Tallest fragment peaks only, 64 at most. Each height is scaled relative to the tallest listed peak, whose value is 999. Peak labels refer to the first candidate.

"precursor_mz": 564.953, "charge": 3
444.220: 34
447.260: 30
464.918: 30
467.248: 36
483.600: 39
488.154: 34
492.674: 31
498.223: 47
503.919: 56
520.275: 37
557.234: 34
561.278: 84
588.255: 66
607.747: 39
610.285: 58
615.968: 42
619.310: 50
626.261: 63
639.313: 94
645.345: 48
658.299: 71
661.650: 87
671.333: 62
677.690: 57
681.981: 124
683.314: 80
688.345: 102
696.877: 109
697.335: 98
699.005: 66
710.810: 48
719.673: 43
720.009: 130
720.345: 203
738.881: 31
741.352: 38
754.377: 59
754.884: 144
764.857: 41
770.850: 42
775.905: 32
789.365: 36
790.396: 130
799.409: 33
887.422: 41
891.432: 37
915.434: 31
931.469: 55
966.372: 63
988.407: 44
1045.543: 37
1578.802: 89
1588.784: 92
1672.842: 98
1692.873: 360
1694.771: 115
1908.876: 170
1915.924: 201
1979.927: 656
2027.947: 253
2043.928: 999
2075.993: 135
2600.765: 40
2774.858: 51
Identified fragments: 464.918 -> y(11)(3+), 671.333 -> y(5)-NH3, 688.345 -> y(5), 696.877 -> y(11)(2+), 754.377 -> y(12)(2+), 799.409 -> y(6)-NH3, 931.469 -> y(7), 1578.802 -> y(13)
Candidate sequences:
- NADGYKLDKQHTFR (0.90)
Modifications: none | Share of listed intensity explained: 8% | Bonds covered: 5 of 13 | Observed mass: 1691.837 Da | Residues the ladder does not order: G4-L7, D8-K9, Q10-R14

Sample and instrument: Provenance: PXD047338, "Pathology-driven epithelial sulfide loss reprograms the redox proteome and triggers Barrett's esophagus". Sample from Homo sapiens. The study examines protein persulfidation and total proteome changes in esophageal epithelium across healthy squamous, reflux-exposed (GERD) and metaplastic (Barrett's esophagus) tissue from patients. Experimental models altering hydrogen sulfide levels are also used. Recorded for this sample: material: esophageal biopsy. Proteins were cut into peptides with trypsin. Analysis was carried out on timsTOF Pro 2.